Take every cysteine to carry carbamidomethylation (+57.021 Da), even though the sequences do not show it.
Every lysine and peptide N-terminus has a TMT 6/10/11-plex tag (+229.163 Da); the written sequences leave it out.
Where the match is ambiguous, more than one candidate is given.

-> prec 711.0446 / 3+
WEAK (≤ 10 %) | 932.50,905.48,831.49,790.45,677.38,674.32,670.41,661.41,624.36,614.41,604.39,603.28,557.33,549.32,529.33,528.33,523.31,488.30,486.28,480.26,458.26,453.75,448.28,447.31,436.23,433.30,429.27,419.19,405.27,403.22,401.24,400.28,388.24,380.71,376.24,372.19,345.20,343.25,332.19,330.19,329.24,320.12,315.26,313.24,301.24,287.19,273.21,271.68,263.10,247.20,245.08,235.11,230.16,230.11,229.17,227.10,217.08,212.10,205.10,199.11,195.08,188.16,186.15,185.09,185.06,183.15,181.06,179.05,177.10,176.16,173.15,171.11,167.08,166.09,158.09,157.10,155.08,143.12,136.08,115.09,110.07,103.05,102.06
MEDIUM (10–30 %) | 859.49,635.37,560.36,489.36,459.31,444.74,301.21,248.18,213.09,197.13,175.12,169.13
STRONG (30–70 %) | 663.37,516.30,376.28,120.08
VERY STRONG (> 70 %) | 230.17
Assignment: ASQFPVVGFDETTM[Oxidation]K
Match probability: 0.99
Mods: oxidation on M14
Formula: C90[13C]8H153N19[15N]2O29S
Calculated mass: 2130.1073 Da
Precursor error: +2.2 ppm
Matched intensity: 49%
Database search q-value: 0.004
Neutral mass: 2130.112 Da
Order taken from the database: P5-V6, V7-T12
Peak annotations:
102.06 → Imm-E
120.08 → Imm-F
230.17 → tag ion
273.21 → a(1)
301.21 → b(1)
320.12 → GFD internal
376.28 → y(1)
388.24 → b(2)
419.19 → VGFD internal
459.31 → y(2)-CH4SO
488.30 → a(3)
516.30 → b(3)
523.31 → y(2)
560.36 → y(3)-CH4SO
624.36 → y(3)
635.37 → a(4)
661.41 → y(4)-CH4SO
663.37 → b(4)
790.45 → y(5)-CH4SO
831.49 → a(6)
859.49 → b(6)
905.48 → y(6)-CH4SO

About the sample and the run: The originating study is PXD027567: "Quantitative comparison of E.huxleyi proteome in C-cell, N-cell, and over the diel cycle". Taxonomy: Emiliania huxleyi. Digestion was done with trypsin. Mass spectrometer: Q Exactive HF. Fragmentation method: HCD.